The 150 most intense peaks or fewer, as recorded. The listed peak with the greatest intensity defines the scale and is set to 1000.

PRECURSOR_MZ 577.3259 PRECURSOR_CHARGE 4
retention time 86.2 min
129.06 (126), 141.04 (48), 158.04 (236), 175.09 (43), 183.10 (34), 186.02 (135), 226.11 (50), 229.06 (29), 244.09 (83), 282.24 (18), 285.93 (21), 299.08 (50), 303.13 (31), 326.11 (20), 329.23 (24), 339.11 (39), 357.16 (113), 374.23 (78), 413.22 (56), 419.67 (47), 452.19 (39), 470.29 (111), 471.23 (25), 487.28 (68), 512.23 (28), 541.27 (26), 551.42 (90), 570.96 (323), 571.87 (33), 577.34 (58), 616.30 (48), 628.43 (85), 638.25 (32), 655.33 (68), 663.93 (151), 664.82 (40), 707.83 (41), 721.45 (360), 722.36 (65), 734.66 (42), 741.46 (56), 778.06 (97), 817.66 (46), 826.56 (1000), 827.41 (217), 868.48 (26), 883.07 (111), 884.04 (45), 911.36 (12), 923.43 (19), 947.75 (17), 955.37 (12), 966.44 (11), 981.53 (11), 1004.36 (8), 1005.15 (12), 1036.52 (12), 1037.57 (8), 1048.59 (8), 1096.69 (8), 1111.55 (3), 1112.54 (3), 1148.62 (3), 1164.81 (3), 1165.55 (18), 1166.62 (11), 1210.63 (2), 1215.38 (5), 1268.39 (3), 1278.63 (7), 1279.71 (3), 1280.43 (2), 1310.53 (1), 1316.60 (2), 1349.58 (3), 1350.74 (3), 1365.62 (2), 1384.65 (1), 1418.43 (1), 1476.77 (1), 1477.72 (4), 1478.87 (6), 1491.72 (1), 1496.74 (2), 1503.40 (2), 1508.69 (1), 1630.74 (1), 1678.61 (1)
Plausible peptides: {"NALDKIPLDADLRAAIELAQR": "confident, 99%"}
Modified residues: none
Elemental formula: C100H172N30O32
Calculated monoisotopic mass: 2305.2754 Da
Intensity explained: 71%
Bond coverage: 14 of 20
Residues whose order the peaks leave open: N1-A2, D4-K5, L12-I16
Assigned peaks:
158.04	a2 or y1-NH3
175.09	y1
186.02	b2
244.09	y4++
299.08	b3
303.13	y2
357.16	y3-NH3
374.23	y3
470.29	y4-NH3
471.23	y4-NH3 isotope
487.28	y4
551.42	y15+++
570.96	y10++
616.30	y5
628.43	y11++
638.25	b6-NH3
655.33	b6
663.93	y12++
707.83	y19+++
721.45	y13++
778.06	y14++
817.66	y15-H2O++
826.56	y15++
883.07	y16++

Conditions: Digestion of the proteins employed trypsin. These are HCD spectra acquired on Orbitrap Fusion. Expect fragment mass errors of up to 0.5 m/z.